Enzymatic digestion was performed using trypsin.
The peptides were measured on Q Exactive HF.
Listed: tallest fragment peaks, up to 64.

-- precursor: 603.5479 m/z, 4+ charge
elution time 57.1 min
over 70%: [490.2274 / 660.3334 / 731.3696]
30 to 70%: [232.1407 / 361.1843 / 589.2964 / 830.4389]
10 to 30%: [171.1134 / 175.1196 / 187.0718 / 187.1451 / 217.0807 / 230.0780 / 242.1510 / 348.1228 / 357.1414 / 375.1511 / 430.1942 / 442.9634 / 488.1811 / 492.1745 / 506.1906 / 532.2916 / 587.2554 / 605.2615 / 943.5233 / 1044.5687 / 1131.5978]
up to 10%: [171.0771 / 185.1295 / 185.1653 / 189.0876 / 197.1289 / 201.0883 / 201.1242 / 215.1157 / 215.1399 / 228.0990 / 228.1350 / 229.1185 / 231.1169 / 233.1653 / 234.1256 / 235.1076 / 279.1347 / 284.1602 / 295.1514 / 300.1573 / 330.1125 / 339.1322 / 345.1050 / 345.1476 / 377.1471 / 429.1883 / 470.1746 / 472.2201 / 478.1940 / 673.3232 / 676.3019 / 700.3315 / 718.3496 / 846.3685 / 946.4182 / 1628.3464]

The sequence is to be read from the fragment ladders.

The precursor appears at m/z 603.5479 with charge 4+; its neutral mass is 2410.162 Da.

The y series is read from the C-terminus and starts from water plus a proton (19.018):
y1 175.1196: +156.1018 = R
y2 232.1407: +57.0211 = G
y3 361.1843: +129.0436 = E
y4 490.2274: +129.0431 = E
y5 589.2964: +99.0690 = V
y6 660.3334: +71.0370 = A
y7 731.3696: +71.0362 = A
y8 830.4389: +99.0693 = V
y9 943.5233: +113.0844 = L/I
y10 1044.5687: +101.0454 = T
y11 1131.5978: +87.0291 = S
MH+ - last y ion: 1279.57 = a stretch of undetermined residues

Starting from a proton (1.007), the b series reads from the N-terminus:
b? 375.1511: +374.1438 = a stretch of undetermined residues
b? 506.1906: +131.0395 = M
b? 605.2615: +99.0709 = V
b? 718.3496: +113.0881 = L/I

Between the cleavages of b 718.3496 and y 1131.5978, by the precursor mass: 562.23 = a stretch of undetermined residues

Combined: {374.1438}MVL{562.23}STLVAAVEEGR. These steps give only the mass of each gap. Mass does not tell L from I, so L stands for either.

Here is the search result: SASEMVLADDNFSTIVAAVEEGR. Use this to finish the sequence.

The gap of 374.1438 is SASE, calculated 374.144.
The gap of 562.23 is ADDNF, calculated 562.202.
Total: 2410.132 Da calculated, 2410.162 Da from the precursor.

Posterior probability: 0.99
Annotation: internal ST-H2O at 171.08, internal VA at 171.11, y1 at 175.12, internal LA at 185.13, internal AD at 187.07, internal TI-CO at 187.15, internal ST at 189.09, internal TI-H2O at 197.13, internal VE-CO at 201.12, y2-NH3 at 215.12, internal TI at 215.14, internal SE at 217.08, b3-H2O at 228.10, internal VE at 229.12, internal DN at 230.08, internal MV at 231.12, y2 at 232.14, internal FS at 235.11, internal VAA at 242.15, y5++ at 295.15, internal LAD at 300.16, internal SEM-H2O at 330.11, internal DDN at 345.11, internal SEM at 348.12, b4-H2O at 357.14, y3 at 361.18, b4 at 375.15, internal DNF at 377.15, y4-H2O at 472.22, b5-H2O at 488.18, y4 at 490.23, internal DDNF at 492.17, b5 at 506.19, b6-H2O at 587.26, y5 at 589.30, b6 at 605.26, y6 at 660.33, b7-H2O at 700.33, b7 at 718.35, y7 at 731.37, y8 at 830.44, y9 at 943.52, y10 at 1044.57, y11 at 1131.60